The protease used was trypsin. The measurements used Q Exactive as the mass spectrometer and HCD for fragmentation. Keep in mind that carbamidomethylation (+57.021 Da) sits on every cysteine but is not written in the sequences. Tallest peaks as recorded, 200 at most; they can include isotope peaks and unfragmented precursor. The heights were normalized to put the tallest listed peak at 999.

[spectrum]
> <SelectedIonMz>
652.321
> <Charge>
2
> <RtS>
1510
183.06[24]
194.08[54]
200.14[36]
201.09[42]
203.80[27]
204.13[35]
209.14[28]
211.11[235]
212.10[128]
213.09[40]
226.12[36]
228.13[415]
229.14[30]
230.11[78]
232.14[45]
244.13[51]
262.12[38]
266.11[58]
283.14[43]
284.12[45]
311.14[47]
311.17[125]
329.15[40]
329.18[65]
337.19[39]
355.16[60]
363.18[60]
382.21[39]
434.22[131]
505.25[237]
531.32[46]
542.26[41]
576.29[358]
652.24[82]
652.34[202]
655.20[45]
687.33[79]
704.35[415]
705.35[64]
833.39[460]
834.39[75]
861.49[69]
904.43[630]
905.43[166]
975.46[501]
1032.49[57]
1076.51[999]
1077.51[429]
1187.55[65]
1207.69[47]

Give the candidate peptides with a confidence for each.
VQTAAEQAAAMGR, probability 90%

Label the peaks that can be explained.
a2 (200.14) | int(AE) (201.09) | b2-17 (211.11) | int(QT-18) (212.10) | b2 (228.13) | b2 iso1 (229.14) | int(QT) (230.11) | y2 (232.14) | int(TAA) (244.13) | b3-18 (311.17) | int(AEQ) (329.15) | b3 (329.18) | y3 (363.18) | b4-18 (382.21) | y4 (434.22) | y5 (505.25) | y6 (576.29) | y7-17 (687.33) | y7 (704.35) | y7 iso1 (705.35) | y8 (833.39) | y8 iso1 (834.39) | y9 (904.43) | y9 iso1 (905.43) | y10 (975.46) | y11 (1076.51) | y11 iso1 (1077.51) | y12-17 (1187.55)

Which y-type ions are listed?
y2, y3, y4, y5, y6, y7, y8, y9, y10 and y11.

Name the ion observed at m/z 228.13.
For m/z 228.13, the assignment is b2: the first 2 residues (VQ), charge 1+.

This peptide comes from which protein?
Uncharacterized protein (LMXM_18_1360, E9ARS0), residues 533 to 545.